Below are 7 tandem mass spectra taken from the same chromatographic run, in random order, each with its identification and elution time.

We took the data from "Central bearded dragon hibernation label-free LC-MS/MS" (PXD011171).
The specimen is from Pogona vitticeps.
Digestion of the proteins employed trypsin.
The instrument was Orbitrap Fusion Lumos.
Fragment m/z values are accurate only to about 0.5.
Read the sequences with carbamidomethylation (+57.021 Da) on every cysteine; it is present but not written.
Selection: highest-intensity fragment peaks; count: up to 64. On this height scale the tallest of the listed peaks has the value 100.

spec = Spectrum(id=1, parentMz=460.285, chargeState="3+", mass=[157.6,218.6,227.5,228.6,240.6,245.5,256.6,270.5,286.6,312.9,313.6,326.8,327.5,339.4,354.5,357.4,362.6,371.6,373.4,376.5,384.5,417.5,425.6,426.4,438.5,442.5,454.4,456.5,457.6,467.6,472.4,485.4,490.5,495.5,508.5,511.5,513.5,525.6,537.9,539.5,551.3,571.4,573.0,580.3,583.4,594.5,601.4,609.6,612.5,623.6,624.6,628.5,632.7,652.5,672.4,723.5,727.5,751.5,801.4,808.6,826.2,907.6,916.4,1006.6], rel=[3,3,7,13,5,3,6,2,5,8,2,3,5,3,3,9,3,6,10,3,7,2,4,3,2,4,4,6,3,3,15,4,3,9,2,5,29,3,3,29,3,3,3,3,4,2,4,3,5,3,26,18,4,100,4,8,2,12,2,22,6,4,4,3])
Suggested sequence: TLRPALVGVVKEP (near certain, 99%)
Annotation:
- b6(2+), 326.8
- y3, 373.4
- b7(2+), 376.5
- y9(2+), 456.5
- y4, 472.4
- b5, 539.5
- y5, 571.4
- y6, 628.5
- b12(2+), 632.7
- b6, 652.5
- y7, 727.5
- b7, 751.5
- b8, 808.6
- b9, 907.6
- b10, 1006.6
RT: 48.9 min

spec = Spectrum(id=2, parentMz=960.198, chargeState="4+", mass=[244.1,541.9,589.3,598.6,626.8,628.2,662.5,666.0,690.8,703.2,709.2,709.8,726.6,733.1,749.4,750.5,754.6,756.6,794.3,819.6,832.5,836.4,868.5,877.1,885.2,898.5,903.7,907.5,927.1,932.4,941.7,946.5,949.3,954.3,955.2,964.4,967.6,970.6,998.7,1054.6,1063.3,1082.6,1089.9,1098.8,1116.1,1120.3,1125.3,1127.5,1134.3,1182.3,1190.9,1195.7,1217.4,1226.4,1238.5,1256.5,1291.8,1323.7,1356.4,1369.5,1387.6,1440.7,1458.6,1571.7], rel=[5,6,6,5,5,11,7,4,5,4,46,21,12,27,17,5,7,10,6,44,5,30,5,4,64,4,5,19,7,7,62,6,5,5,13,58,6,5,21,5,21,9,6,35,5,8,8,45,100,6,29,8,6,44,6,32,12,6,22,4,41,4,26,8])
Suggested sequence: STDRMLGAHILGAGAGEMINEAALAMEYGASCEDVAR (near certain, 99%)
Annotation:
- b10(2+), 541.9
- y5, 589.3
- b11(2+), 598.6
- b12(2+), 626.8
- b19(3+), 628.2
- b13(2+), 662.5
- b14(2+), 690.8
- b21(3+), 709.2
- b15(2+), 726.6
- b22(3+), 733.1
- y6, 749.4
- y6+i, 750.5
- b23(3+), 756.6
- b17(2+), 819.6
- b8, 832.5
- y7, 836.4
- b18(2+), 885.2
- y8, 907.5
- b19(2+), 941.7
- y9-18, 946.5
- y9, 964.4
- b20(2+), 998.7
- b21(2+), 1063.3
- b10, 1082.6
- b22(2+), 1098.8
- y10, 1127.5
- b23(2+), 1134.3
- b24(2+), 1190.9
- b11, 1195.7
- b25(2+), 1226.4
- y11-18, 1238.5
- y11, 1256.5
- b26(2+), 1291.8
- b13, 1323.7
- b27(2+), 1356.4
- y12, 1387.6
- y13-18, 1440.7
- y13, 1458.6
- y14, 1571.7
RT: 72.8 min

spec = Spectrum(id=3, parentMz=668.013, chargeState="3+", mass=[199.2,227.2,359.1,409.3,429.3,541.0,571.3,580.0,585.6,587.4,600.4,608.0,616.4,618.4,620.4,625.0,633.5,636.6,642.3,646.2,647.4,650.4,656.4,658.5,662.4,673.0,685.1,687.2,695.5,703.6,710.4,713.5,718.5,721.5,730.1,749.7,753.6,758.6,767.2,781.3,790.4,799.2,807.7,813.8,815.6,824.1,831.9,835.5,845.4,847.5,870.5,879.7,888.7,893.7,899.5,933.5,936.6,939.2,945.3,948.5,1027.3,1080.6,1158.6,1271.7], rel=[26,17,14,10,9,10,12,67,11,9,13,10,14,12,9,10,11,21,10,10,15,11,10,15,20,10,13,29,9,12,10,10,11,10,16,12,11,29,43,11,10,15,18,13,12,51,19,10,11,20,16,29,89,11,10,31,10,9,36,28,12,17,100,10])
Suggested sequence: ILENCTLPITGKNCVNR (near certain, 99%)
Annotation:
- a2, 199.2
- b2, 227.2
- y10(2+), 580.0
- y11(2+), 636.6
- y5, 662.4
- y12(2+), 687.2
- y13(2+), 767.2
- y6, 790.4
- y14(2+), 824.1
- y7, 847.5
- y15-18(2+), 879.7
- y15(2+), 888.7
- y16(2+), 945.3
- y8, 948.5
- y10, 1158.6
- y11, 1271.7
RT: 46.4 min

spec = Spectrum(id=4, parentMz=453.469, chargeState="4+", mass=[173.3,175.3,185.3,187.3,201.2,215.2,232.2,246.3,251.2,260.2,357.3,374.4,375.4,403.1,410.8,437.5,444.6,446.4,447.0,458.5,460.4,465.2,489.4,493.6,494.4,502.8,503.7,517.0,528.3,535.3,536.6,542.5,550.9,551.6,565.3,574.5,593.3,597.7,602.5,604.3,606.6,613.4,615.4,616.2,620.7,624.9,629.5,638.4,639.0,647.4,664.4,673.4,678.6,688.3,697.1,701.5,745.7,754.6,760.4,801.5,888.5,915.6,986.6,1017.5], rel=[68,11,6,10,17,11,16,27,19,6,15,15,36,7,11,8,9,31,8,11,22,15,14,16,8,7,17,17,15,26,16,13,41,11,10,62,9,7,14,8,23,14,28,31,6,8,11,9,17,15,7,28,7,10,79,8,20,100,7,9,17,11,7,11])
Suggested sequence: CVKFREVLDECEAR (near certain, 99%)
Annotation:
- y1, 175.3
- a2, 232.2
- y2, 246.3
- b2, 260.2
- y3-18, 357.3
- y3, 375.4
- b6(2+), 410.8
- y7(2+), 447.0
- b7(2+), 460.4
- b8(2+), 517.0
- y4 or b4, 535.3
- b9(2+), 574.5
- y10(2+) or b10(2+), 639.0
- y5-17, 647.4
- y5, 664.4
- b5-18, 673.4
RT: 45.5 min

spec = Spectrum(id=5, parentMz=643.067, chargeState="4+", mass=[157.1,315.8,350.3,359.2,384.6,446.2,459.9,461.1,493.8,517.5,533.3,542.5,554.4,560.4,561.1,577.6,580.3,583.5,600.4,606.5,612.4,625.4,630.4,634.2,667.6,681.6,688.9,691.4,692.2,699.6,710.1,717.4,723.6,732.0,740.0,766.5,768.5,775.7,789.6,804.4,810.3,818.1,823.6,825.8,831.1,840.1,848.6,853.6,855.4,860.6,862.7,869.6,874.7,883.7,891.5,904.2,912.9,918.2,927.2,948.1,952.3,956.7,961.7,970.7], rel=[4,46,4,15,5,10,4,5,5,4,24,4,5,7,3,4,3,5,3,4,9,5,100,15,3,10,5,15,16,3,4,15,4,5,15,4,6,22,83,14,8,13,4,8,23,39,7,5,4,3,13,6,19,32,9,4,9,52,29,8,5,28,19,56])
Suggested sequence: TDTRGTYSTLREPVTSSSPSSPSR (near certain, 99%)
Annotation:
- y1-18, 157.1
- y6(2+), 315.8
- y3, 359.2
- y4 or y9(2+), 446.2
- y5, 533.3
- y6-18 or b17-18(3+), 612.4
- y6, 630.4
- b12(2+), 691.4
- y7, 717.4
- b13(2+), 740.0
- b14(2+), 789.6
- y8, 804.4
- b15-18(2+), 831.1
- b15(2+), 840.1
- b16-18(2+), 874.7
- b16(2+), 883.7
- y9, 891.5
- b17-18(2+), 918.2
- b17(2+), 927.2
- b18-18(2+), 961.7
- b18(2+), 970.7
RT: 39.2 min

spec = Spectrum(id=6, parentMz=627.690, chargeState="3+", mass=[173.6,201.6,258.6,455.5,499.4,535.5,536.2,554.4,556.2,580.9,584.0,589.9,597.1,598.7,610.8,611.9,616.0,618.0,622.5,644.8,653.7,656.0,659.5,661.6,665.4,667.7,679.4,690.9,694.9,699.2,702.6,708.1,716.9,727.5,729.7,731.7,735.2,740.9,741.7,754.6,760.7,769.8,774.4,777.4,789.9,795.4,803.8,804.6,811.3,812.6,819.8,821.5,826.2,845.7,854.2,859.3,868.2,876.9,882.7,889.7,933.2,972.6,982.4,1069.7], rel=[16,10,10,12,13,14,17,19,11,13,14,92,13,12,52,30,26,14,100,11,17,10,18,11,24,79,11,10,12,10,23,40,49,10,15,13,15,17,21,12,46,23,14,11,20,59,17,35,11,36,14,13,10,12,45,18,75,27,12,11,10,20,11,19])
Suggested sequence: DARREALPPTIIVSSQK (near certain, 99%)
Annotation:
- b8(2+), 455.5
- b4, 499.4
- y10(2+), 535.5
- b10(2+), 554.4
- b11(2+), 610.8
- y6, 661.6
- b12(2+), 667.7
- b6, 699.2
- b13-18(2+), 708.1
- b13(2+), 716.9
- b14(2+), 760.7
- y7, 774.4
- b7, 812.6
- b16(2+), 868.2
- y9, 972.6
- y10, 1069.7
RT: 45.2 min

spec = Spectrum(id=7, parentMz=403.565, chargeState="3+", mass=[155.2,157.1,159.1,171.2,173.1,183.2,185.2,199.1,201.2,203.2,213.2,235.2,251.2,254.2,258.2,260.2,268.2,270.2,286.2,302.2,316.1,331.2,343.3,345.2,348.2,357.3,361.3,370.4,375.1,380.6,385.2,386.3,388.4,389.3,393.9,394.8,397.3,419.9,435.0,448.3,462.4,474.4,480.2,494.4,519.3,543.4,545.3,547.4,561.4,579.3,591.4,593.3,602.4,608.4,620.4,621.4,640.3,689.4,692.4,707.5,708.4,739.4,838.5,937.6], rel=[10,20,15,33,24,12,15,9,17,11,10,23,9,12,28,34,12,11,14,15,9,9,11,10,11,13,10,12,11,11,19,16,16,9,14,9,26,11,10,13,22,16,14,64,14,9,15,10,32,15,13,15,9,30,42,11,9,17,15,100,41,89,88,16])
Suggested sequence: LSAVVMNPHIK (near certain, 99%)
Annotation:
- a2, 173.1
- y3(2+), 199.1
- b2, 201.2
- b3-18, 254.2
- y2, 260.2
- a4, 343.3
- y6(2+), 370.4
- y3, 397.3
- y7(2+), 419.9
- y4, 494.4
- y5-17, 591.4
- y5, 608.4
- y6, 739.4
- y7, 838.5
- y8, 937.6
RT: 43.8 min